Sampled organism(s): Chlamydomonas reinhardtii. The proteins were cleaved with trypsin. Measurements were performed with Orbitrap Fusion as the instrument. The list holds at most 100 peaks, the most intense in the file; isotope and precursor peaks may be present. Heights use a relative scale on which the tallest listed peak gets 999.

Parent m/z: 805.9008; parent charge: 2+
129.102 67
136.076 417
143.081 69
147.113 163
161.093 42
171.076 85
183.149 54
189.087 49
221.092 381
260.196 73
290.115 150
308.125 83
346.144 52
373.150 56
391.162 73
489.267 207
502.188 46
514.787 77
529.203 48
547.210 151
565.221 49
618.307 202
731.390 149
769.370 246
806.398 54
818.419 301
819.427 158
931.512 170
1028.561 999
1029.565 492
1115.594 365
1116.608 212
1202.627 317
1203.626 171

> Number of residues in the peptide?
Length: 15 residues.

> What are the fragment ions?
147.113 (y1), 260.196 (y2), 489.267 (y4), 618.307 (y5), 731.390 (y6), 818.419 (y7), 931.512 (y8), 1028.561 (y9), 514.787 (y9^2), 1115.594 (y10), 1202.627 (y11), 221.092 (b2), 308.125 (b3), 129.102 (y1-H2O), 290.115 (b3-H2O), 391.162 (b4-H2O), 565.221 (b6-H2O), 161.093 (internal-ST-CO), 171.076 (internal-ST-H2O), 189.087 (internal-ST), 136.076 (Y immonium), 819.427 (y7 isotope), 1029.565 (y9 isotope), 1203.626 (y11 isotope)

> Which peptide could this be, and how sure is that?
YGSTSSPLSLENDIK
Confidence: 99%

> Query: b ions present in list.
b2 and b3.

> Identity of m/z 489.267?
It is y4 at m/z 489.267: the last 4 residues (NDIK), charge 1+.

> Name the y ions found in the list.
y1, y2, y4, y5, y6, y7, y8, y9, y10 and y11.

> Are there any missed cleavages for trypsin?
None.